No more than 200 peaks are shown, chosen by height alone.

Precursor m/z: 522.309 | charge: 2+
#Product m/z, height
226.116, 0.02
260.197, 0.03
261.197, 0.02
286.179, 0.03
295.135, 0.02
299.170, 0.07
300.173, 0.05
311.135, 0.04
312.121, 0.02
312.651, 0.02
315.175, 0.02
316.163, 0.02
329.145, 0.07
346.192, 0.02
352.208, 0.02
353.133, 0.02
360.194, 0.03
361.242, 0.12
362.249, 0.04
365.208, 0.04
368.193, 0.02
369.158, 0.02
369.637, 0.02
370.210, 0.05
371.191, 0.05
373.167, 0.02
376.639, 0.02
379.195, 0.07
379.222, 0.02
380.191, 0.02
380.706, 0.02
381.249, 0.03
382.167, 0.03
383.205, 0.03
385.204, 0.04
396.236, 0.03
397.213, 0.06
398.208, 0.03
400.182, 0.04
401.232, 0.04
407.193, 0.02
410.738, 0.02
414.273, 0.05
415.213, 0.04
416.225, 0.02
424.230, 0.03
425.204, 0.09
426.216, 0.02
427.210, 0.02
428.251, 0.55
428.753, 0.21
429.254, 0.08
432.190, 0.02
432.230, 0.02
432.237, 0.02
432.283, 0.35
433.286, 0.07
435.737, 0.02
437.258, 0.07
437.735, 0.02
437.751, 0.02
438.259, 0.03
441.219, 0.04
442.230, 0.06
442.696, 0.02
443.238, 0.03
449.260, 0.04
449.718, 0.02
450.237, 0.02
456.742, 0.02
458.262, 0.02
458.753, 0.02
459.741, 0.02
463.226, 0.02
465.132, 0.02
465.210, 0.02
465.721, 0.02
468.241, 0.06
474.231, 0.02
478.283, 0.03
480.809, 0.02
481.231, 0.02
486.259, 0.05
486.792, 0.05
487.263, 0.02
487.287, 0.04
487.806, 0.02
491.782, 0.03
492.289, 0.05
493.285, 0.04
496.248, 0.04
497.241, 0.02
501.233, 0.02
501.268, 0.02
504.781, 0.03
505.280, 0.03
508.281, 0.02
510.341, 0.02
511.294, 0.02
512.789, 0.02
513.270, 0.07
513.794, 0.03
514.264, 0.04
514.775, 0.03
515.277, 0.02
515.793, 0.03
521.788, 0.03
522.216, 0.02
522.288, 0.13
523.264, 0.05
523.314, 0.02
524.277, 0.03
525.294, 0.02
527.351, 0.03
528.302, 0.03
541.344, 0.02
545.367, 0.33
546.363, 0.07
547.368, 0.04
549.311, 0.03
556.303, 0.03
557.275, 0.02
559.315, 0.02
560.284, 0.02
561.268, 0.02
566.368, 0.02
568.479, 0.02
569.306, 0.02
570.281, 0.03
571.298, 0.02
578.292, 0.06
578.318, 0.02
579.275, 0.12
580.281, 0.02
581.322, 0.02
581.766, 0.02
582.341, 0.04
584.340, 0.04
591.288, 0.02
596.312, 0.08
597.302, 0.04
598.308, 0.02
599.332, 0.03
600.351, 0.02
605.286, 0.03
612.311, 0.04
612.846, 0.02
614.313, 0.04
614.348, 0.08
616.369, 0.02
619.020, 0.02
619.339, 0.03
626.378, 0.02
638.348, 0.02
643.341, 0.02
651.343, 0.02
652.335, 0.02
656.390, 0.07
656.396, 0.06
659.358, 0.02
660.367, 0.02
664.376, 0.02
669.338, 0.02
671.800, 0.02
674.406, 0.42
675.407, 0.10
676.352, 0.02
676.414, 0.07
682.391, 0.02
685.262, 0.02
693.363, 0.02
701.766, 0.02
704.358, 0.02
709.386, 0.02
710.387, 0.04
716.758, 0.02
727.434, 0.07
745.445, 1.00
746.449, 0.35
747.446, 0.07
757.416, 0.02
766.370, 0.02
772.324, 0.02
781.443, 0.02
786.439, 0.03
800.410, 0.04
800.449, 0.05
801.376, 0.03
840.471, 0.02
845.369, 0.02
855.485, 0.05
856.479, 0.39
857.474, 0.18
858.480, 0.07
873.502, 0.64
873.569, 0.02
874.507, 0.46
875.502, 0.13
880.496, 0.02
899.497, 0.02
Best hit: AVQAEIATLK
Conf.: 99%
PTMs: none
Formula: C46H82N12O15
Theoretical neutral mass: 1042.6023 Da
Matched intensity: 54%
Bonds covered: 8 of 9
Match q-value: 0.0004
Order not fixed by the main ion series: L9-K10
Fragment assignments:
- y2, 260.197
- y3, 361.242
- y4, 432.283
- y5, 545.367
- y6, 674.406
- y7, 745.445
- y8, 873.502
- y8²⁺, 437.258
- y9²⁺, 486.792
- b3, 299.170
- b4, 370.210
- y4-H2O, 414.273
- y5-H2O, 527.351
- y6-H2O, 656.396
- y7-H2O, 727.434
- y8-H2O, 855.485
- y8-NH3, 856.479
- y8-H2O²⁺, 428.251
- y9-NH3²⁺, 478.283
- b9-NH3, 880.496
- parent-NH3²⁺, 513.794
- internal IAT, 286.179
- internal QAE-H2O, 311.135
- internal QAE, 329.145
- internal QAEI, 442.230
- y8-H2O²⁺ M+1, 428.753
- y8-H2O²⁺ M+2, 429.254
- y4 M+1, 433.286
- y6 M+1, 675.407
- y6 M+2, 676.414
- y7 M+1, 746.449
- y7 M+2, 747.446
- y8 M+1, 874.507

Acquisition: The origin of the sample is Phocaeicola dorei CL02T00C15. The study asks how Bacteroides species change Clostridioides difficile toxin expression in mixed biofilms. Proteomics compares Phocaeicola (Bacteroides) dorei biofilms grown alone with biofilms co-cultured with C. difficile, three biological replicates each. Experimental condition: strain: CL02T00C15; medium: SAB+ broth. The enzyme used for digestion was trypsin. MS/MS acquired on timsTOF Pro.